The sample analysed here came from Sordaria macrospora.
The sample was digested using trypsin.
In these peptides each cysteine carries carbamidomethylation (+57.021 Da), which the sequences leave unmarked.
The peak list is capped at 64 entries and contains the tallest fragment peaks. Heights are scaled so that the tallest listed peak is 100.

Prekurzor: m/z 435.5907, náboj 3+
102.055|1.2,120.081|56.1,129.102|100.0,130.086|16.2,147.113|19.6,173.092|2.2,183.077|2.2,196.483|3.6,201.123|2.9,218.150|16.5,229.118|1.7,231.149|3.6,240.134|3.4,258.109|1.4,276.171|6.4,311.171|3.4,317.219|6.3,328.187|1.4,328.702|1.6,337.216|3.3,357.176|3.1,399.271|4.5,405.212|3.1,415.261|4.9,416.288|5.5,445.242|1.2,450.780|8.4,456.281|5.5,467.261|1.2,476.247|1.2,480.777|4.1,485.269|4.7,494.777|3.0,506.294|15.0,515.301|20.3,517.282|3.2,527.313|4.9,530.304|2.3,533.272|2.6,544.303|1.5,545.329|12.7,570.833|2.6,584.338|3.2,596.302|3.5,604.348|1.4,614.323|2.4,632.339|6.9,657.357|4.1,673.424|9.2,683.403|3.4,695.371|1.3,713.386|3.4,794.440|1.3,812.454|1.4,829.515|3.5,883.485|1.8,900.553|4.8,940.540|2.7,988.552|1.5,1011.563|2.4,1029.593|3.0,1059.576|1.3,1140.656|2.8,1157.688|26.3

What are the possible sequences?
FKEAGVKEVVAK
Confidence in the match: 99%

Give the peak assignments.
{"y1": 147.11, "y2": 218.15, "y3": 317.22, "y4": 416.29, "y5": 545.33, "y6": 673.42, "y6(2+)": 337.22, "y8": 829.52, "y8(2+)": 415.26, "y9": 900.55, "y9(2+)": 450.78, "y10": 1029.59, "y10(2+)": 515.30, "y11": 1157.69, "b2": 276.17, "b3": 405.21, "b4": 476.25, "b5": 533.27, "b6": 632.34, "b8(2+)": 445.24, "b9": 988.55, "b9(2+)": 494.78, "y1-H2O": 129.10, "y1-NH3": 130.09, "y2-NH3": 201.12, "y5-H2O": 527.31, "y6-NH3(2+)": 328.70, "y10-H2O(2+)": 506.29, "b6-H2O": 614.32, "a6": 604.35, "internal-EV": 229.12, "internal-EAG": 258.11, "internal-EVV": 328.19, "internal-EAGV": 357.18, "internal-VKEV": 456.28, "imm E": 102.06, "imm F": 120.08}

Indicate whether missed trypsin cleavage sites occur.
Missed cleavage count: 2; located after K2 and K7.

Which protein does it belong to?
Isoleucine--tRNA ligase, cytoplasmic (SMACR_07812, A0A8S8ZH26), residues 638 to 649.

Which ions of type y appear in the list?
y1, y2, y3, y4, y5, y6, y8, y9, y10 and y11.